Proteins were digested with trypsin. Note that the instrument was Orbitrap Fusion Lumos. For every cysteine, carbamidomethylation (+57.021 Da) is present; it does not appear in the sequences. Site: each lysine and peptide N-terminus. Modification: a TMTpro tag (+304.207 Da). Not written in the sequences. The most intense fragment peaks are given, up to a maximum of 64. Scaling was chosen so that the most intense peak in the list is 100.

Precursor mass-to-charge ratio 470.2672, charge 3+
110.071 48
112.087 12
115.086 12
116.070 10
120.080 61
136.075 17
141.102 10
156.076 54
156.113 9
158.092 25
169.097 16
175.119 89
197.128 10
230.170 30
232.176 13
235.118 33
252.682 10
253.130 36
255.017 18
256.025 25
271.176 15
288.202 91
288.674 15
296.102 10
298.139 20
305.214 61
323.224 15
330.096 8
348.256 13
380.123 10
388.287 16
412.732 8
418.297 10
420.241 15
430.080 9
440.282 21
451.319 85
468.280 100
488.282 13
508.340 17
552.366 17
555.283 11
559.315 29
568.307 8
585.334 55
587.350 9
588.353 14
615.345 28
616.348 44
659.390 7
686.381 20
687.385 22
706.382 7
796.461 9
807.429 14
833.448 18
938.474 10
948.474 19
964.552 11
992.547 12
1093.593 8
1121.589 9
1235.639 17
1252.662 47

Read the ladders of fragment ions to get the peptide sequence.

From precursor m/z 470.2672 and charge 3+, the neutral mass comes to 1407.780 Da.

The y ions, taken from the C-terminus, build up from water plus a proton (19.018):
y1 175.119: +156.101 = R
y2 288.202: +113.083 = L/I
y4 488.282: +200.080 = a gap consistent with A + E
y5 585.334: +97.052 = P
y6 686.381: +101.047 = T
y7 833.448: +147.067 = F
y8 948.474: +115.026 = D
From the last y ion up to MH+: 460.31 = R with the terminal +304.21

b ladder from the N-terminus, baseline proton = 1.007:
b 992.547: +991.540 = an open gap
b 1121.589: +129.042 = E
Mass difference, last b ion to MH+ minus H2O: 269.19 = a gap consistent with L/I + R

Across the two ladders, b 992.547 to the complement of y 488.282: 71.03 = A

Match = RDFTPAELR, mass (calc.) = 1407.780 Da. Caveat: nothing in these steps tells L from I.

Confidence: 99%
Assignments: 175.119 is y1 | 288.202 is y2 | 488.282 is y4 | 585.334 is y5 | 686.381 is y6 | 833.448 is y7 | 948.474 is y8 | 288.674 is b2++ | 412.732 is b4++ | 992.547 is b6 | 1121.589 is b7 | 158.092 is y1-NH3 | 271.176 is y2-NH3 | 568.307 is y5-NH3 | 559.315 is b2-NH3 | 706.382 is b3-NH3 | 807.429 is b4-NH3 | 964.552 is a6 | 1093.593 is a7 | 298.139 is PAE internal | 112.087 is immonium R-NH3 | 120.080 is immonium F | 305.214 is cleaved tag